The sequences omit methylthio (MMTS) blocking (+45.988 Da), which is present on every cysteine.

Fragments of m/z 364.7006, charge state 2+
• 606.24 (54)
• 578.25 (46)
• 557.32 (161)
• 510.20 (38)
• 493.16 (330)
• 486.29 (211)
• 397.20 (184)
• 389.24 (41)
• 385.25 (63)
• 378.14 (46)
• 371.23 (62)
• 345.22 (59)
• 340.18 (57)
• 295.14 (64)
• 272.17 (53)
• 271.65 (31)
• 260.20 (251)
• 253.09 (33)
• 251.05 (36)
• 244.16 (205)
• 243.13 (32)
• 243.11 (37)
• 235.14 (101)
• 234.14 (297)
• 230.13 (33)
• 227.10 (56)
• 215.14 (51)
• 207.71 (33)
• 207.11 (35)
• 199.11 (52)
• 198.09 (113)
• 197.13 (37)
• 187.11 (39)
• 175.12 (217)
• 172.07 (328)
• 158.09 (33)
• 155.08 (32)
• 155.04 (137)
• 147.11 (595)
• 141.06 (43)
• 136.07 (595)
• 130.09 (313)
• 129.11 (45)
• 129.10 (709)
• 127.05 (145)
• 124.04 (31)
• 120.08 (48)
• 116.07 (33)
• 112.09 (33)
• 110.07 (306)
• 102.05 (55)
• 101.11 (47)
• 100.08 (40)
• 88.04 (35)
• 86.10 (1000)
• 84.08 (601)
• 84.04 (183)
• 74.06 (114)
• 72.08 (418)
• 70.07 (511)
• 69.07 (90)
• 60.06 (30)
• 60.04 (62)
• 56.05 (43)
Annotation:
y1: 147.11
y2: 260.20
y3: 389.24
y4: 486.29
y5: 557.32
b2: 172.07
b3: 243.11
y1-H2O: 129.10
y1-NH3: 130.09
y3-H2O: 371.23
b2-NH3: 155.04
int. PEL: 340.18
immonium P: 70.07
immonium E-H2O: 84.04
immonium K-NH3: 84.08
immonium L/I: 86.10
immonium K: 101.11
immonium E: 102.05
Top candidate: GNAPELK (near certain)
Theoretical neutral mass: 727.3865 Da
Explained intensity: 54%
Bonds covered: 5 of 6
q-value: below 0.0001
Measured neutral mass: 727.387 Da
Residues whose order the peaks leave open: G1-N2

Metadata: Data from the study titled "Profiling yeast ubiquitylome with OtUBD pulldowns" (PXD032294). The sample was sourced from Saccharomyces cerevisiae. Experimental condition: material: whole cell lysate, affinity pulldown eluate; medium: YPD; time: mid-exponential phase. The protein sample was treated with trypsin for digestion. Measured on Q Exactive.